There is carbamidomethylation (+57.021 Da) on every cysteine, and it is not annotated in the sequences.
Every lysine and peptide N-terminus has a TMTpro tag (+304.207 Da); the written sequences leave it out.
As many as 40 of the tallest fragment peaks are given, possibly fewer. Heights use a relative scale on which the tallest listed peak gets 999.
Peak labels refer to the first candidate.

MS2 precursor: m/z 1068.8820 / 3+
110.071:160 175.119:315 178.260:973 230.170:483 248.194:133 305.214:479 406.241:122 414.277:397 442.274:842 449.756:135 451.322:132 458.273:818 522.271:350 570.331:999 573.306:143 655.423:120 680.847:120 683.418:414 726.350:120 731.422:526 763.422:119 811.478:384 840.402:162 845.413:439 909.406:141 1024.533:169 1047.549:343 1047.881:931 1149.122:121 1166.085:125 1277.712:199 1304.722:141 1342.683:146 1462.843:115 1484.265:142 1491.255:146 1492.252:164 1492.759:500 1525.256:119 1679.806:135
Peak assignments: 175.119: y1, 522.271: y4, 909.406: y8, 763.422: y11^2, 442.274: b1, 570.331: b2, 683.418: b3, 811.478: b4, 406.241: b4^2, 449.756: b5^2, 726.350: b9^2, 1679.806: b11, 840.402: b11^2, 458.273: y4-64, 845.413: y8-64, 1277.712: y9-64, 731.422: y11-64^2, 573.306: b7-17^2, 414.277: a1, 655.423: a3, 1047.549: precursor-64^3, 110.071: H immonium, 305.214: intact tag, 1047.881: precursor-64^3+i
Leading candidate: HQIQSYTCEIDALKGTNDSLM(ox)R (high)
Mods: oxidation on M21
Elemental formula: C123[13C]14H224N34[15N]4O45S2
Error: +1.3 ppm
Matched intensity: 70%
From protein: Desmin (Des, P31001)
Position in protein: 325-346
Protein's organism: Mus musculus
Precursor neutral mass: 3203.624 Da

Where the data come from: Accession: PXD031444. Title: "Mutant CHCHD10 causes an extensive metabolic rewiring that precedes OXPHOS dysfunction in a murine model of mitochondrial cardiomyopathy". Taxon: Mus musculus. The digest was prepared with trypsin. Spectra from Orbitrap Fusion Lumos, fragmentation method HCD.